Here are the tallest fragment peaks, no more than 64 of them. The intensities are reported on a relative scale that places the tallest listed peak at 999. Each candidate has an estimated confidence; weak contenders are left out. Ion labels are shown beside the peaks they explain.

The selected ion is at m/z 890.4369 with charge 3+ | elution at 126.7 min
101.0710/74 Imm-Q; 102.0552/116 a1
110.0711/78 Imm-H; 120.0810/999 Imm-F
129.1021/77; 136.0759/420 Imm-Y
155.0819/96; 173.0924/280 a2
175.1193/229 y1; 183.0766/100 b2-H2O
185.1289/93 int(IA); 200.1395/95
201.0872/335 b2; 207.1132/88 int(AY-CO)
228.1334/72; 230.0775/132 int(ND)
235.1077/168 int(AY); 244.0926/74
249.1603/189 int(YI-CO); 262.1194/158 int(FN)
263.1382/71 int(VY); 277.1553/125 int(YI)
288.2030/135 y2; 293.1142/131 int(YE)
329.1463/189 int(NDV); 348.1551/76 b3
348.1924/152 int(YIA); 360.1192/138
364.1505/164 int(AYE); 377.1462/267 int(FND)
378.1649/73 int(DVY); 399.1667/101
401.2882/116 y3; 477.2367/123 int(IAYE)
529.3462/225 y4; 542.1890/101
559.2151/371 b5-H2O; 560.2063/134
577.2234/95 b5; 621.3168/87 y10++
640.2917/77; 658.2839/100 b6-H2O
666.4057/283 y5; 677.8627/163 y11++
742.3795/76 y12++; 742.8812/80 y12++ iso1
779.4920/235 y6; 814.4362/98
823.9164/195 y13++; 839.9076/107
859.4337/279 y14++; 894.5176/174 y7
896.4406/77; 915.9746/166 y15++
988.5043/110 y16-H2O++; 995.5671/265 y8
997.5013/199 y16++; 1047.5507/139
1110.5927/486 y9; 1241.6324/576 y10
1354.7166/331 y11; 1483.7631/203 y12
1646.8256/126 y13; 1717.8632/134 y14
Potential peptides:
* EAFNDVYIAYELMDTDLHQIIR, almost certain
Modified residues: none
Elemental formula: C120H181N29O38S
Mass error: +1.7 ppm
Backbone bonds with an ion: 19 of 21
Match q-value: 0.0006
Measured neutral mass: 2668.289 Da
Order taken from the database: E1-A2, N4-D5

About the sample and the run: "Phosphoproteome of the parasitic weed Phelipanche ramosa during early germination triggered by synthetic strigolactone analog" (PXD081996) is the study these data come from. Experimental condition: organism: Phelipanche ramosa; material: seeds. Protein cleavage by trypsin. Fragment spectra were generated by HCD and measured on Orbitrap Exploris 240.